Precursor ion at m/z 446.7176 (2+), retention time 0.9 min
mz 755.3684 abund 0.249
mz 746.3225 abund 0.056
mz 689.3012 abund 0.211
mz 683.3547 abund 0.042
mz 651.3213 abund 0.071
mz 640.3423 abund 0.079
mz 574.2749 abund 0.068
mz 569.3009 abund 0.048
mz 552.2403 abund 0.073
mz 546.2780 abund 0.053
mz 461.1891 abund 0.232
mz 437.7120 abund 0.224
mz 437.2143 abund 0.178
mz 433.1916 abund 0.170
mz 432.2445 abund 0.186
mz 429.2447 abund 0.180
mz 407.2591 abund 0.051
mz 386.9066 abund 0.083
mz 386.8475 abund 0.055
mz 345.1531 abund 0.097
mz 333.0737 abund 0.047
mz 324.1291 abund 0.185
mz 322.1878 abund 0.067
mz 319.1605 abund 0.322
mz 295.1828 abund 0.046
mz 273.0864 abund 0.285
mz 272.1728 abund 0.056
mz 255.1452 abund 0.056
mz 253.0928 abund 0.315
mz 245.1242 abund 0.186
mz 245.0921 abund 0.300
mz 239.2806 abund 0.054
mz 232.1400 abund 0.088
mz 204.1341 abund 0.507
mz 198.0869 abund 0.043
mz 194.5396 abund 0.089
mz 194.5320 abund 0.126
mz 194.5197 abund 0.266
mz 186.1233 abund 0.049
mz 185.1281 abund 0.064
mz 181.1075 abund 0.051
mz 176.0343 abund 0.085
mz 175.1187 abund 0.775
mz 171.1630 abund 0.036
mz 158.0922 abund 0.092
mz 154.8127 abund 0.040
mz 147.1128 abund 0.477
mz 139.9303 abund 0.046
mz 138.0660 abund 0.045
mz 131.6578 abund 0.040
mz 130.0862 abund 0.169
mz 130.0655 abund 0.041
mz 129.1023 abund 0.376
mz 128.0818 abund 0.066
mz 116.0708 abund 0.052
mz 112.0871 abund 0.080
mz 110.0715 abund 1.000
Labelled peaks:
147.1128: y1 +K
204.1341: y2 +G
319.1605: y3 +N[Deamidated]
432.2445: y4 +L
569.3009: y5 +H
640.3423: y6 +A
755.3684: y7 +D
253.0928: b2 +HD
324.1291: b3 +A
461.1891: b4 +H
574.2749: b5 +L
689.3012: b6 +N[Deamidated]
345.1531: b6²⁺
746.3225: b7 +G
129.1023: y1-H2O
130.0862: y1-NH3
186.1233: y2-H2O
433.1916: a4
546.2780: a5
437.7120: p-H2O²⁺
322.1878: int. AHL
437.2143: int. DAHL
110.0715: Imm-H
Sequences that fit:
* HDAHLN[Deamidated]GK: 99%
Calculated mass: 891.4199 Da | Intensity explained: 59% | Backbone bonds with an ion: 7 of 7 | From protein: Apolipoprotein B-100 (APOB, P04114) | Order not fixed by the main ion series: none

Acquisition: Material from Homo sapiens was analysed. Experimental condition: extract: depleted plasma, basic reversed-phase peptide fraction; fraction: 7. The peptides come from proteins digested with trypsin. MS2 fragmentation method: HCD.